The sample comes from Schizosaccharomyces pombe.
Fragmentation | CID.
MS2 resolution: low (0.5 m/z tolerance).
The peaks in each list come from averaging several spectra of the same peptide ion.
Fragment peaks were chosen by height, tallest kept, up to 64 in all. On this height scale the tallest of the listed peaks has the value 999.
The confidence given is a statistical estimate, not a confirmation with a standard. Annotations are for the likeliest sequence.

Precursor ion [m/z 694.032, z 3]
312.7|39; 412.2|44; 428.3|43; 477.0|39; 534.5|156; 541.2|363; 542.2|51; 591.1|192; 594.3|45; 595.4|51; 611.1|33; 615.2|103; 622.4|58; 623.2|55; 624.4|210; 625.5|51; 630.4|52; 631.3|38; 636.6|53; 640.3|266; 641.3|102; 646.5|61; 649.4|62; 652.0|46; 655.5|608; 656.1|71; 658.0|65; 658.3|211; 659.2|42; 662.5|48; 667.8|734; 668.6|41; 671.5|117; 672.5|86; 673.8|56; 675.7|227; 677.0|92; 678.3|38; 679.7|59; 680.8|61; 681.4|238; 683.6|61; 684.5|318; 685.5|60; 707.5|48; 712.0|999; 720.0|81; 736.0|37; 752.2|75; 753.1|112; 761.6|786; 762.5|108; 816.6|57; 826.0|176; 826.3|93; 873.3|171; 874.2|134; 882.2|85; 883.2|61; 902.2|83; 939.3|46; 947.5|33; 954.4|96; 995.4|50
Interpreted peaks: 428.3 y4, 624.4 y6 +PV, 477.0 y9++ +VTK, 534.5 y10++ +D, 591.1 y11++ +I, 655.5 y12++ +E, 712.0 y13++ +L, 761.6 y14++ +V, 826.0 y15++ +E, 947.5 y17++ +EN, 658.3 b6, 412.2 b4-H2O, 541.2 b5-H2O, 640.3 b6-H2O, 720.0 b13-H2O++, 625.5 y6 isotope, 641.3 b6-H2O isotope, 659.2 b6 isotope
Interpretation: EGENEVLEIDVTKPVPPSK
Probability: 99%
Could also be: none in contention
Modifications: none | Molecular formula: C91H150N22O33 | Monoisotopic mass: 2079.0736 Da | Backbone bonds with an ion: 10 of 18 | Order not shown by the fragments: E1-G2, E3-N4, V11-K13, P14-V15, P16-K19